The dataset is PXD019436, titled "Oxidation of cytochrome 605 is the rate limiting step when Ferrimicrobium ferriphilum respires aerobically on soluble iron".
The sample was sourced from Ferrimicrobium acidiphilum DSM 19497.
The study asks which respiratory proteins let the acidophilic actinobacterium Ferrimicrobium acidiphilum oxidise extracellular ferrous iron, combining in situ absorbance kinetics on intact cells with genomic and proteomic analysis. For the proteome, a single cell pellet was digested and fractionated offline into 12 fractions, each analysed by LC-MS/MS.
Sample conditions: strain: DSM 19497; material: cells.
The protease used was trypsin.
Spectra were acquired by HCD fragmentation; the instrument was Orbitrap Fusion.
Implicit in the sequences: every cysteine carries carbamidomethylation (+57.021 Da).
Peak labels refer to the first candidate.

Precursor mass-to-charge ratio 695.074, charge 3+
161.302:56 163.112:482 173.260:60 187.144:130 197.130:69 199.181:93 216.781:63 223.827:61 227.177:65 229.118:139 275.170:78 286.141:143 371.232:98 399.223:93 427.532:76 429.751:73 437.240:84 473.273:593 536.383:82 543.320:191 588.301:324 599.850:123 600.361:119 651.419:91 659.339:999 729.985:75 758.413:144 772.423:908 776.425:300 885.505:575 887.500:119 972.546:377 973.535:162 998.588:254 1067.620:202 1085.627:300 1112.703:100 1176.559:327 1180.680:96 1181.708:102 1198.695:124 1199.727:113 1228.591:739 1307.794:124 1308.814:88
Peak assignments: 275.170 y3, 473.273 y5, 588.301 y6, 659.339 y7, 772.423 y8, 885.505 y9, 998.588 y10, 1307.794 y13, 229.118 b2, 286.141 b3, 399.223 b4, 776.425 b7, 972.546 b9, 1085.627 b10, 1198.695 b11, 758.413 b7-18, 1067.620 b10-18, 1180.680 b11-18, 371.232 a4, 197.130 int(PV), 199.181 int(IL-28), 227.177 int(IL), 536.383 int(PVILL)
Best hit: VEGIYTLPVILLLADPTAGK
P(correct): 0.99
Mods: none
Chemical formula: C98H163N21O28
Explained intensity: 64%
From protein: Heptaprenyl diphosphate synthase component 2 (hepT, A0A0D8FXI8)
Protein's organism: Ferrimicrobium acidiphilum